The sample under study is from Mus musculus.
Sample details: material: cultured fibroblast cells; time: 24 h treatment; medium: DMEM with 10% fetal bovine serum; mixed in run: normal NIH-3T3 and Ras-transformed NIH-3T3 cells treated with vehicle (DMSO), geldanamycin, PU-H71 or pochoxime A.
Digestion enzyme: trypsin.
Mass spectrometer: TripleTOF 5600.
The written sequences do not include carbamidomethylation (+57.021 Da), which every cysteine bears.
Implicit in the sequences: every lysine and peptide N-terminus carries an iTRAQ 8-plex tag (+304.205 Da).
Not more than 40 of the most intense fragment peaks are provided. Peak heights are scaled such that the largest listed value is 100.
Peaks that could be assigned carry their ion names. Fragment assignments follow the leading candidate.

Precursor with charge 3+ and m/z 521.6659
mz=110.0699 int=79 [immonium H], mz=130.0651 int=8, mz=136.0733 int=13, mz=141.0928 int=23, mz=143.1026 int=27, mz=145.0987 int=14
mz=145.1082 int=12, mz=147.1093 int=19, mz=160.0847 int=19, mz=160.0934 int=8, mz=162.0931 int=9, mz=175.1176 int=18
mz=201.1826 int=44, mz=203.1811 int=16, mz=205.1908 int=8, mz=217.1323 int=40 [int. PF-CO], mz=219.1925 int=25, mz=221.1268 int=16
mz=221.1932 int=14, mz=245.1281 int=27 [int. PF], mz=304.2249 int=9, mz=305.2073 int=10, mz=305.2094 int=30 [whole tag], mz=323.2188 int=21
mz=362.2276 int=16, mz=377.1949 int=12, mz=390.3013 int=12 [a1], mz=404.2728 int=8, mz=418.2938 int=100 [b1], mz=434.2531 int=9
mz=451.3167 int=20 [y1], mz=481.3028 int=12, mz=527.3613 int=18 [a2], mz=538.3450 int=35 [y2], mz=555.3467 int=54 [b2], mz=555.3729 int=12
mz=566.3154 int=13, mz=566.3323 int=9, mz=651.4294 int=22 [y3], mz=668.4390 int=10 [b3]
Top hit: IHIPFISK
Chance of being right: 99%
Formula: C61[13C]14H123N17[15N]2O16; Precursor error: -3.0 ppm; Cleavages seen: 6 of 7; Residues the ladder does not order: P4-F5